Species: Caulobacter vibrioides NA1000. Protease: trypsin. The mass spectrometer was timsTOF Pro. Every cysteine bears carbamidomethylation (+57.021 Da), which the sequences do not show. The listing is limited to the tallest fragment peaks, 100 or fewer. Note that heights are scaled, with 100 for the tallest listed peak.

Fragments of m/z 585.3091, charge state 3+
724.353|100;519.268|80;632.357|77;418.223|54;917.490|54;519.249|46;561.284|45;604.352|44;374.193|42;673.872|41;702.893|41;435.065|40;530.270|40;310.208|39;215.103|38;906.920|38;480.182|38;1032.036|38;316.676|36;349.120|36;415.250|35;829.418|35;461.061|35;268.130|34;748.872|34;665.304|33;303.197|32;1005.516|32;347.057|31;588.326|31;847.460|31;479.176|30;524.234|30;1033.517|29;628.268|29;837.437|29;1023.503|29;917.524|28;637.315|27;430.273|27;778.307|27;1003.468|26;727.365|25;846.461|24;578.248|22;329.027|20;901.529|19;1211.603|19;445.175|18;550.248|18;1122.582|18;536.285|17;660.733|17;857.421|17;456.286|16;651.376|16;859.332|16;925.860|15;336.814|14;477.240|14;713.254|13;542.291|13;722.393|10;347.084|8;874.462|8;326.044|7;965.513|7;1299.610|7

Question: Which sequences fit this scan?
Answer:
1) RFNTLVDALYEADVK, probability 99%

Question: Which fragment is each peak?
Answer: {"561.284": "y5+", "724.353": "y6+ +Y", "837.437": "y7+ +L", "1023.503": "y9+ +DA", "1122.582": "y10+ +V", "418.223": "b3+ +RFN", "519.268": "b4+ +T", "632.357": "b5+ +L", "316.676": "b5++", "846.461": "b7+ +VD", "917.490": "b8+ +A", "829.418": "b7-NH3+", "588.326": "b10-H2O++", "479.176": "int(YEAD)"}

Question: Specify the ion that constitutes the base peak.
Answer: Ion: y6+. m/z: 724.353. Corresponds to the last 6 residues (YEADVK), charge 1+.

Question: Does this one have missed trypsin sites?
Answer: Uncut after R1; total 1.

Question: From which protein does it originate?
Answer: Cell division protein ZapE (zapE, A0A0H3CC45), residues 315 to 329.